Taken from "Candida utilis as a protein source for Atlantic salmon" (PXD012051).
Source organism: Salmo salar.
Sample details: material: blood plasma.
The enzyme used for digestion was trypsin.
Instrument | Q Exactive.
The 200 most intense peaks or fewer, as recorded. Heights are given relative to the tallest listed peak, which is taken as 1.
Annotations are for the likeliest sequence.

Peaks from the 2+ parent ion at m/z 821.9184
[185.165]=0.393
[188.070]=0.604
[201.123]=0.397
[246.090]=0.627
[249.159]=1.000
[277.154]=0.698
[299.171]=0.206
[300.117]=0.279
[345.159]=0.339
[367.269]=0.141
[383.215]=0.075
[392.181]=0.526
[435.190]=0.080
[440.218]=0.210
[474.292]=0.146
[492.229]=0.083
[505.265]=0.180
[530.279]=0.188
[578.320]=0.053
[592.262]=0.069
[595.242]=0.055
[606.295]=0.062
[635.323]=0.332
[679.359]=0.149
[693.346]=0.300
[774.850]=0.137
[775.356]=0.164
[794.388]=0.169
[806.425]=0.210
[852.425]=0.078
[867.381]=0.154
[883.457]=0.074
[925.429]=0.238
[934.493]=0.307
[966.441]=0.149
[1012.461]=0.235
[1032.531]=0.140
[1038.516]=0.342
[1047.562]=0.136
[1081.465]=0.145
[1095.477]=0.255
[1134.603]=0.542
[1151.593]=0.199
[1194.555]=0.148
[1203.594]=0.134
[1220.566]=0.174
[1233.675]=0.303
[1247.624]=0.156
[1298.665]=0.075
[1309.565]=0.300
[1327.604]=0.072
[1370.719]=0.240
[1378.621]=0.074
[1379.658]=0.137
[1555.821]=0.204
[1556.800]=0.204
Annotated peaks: 246.090 (b2), 1038.516 (y10), 345.159 (b3), 925.429 (y9), 1151.593 (y11), 794.388 (y8), 679.359 (y7), 492.229 (b4), 1298.665 (y12), 578.320 (y6)
Best hit: MNVFILMDTSGSISK (prob. 0.90)
Mods: none
Error: +7.1 ppm
Bond coverage: 8 of 14
From protein: C3/C5 convertase (si:ch1073-280e3.1, A0A1S3NRD5)
Location: 293-307
Protein's organism: Salmo salar
Stretches of unproven order: M1-N2, S10-K15